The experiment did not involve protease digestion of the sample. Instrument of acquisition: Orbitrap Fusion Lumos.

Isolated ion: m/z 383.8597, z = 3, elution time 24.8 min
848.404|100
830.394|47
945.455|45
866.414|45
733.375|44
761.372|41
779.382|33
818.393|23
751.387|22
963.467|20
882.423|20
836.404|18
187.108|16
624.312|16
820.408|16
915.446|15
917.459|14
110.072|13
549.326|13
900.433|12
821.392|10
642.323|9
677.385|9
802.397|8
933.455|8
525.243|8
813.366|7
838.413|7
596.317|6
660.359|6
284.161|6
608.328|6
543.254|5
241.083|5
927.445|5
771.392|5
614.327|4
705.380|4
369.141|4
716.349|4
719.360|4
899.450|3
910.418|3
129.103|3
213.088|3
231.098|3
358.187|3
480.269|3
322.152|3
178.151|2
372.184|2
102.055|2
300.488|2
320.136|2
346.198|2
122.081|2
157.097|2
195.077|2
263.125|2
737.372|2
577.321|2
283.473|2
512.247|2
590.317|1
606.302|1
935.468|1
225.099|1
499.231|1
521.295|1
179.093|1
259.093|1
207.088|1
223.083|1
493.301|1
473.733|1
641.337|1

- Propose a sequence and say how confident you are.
  EEQRVHSPPA [99%]

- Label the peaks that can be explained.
  a1 = 102.055; imm H = 110.072; y2 = 187.108; internal HS-H2O = 207.088; internal HS = 225.099; a2 = 231.098; b2-H2O = 241.083; b2 = 259.093; b4-H2O²⁺ = 263.125; y3 = 284.161; internal HSP = 322.152; b3-H2O = 369.141; internal RVHS = 480.269; internal QRVH = 521.295; b4-H2O = 525.243; b4 = 543.254; a5 = 614.327; b5-H2O = 624.312; b5 = 642.323; a6 = 751.387; b6-H2O = 761.372; b6 = 779.382; a7 = 838.413; b7-H2O = 848.404; b7 = 866.414; a8 = 935.468; b8-H2O = 945.455; b8 = 963.467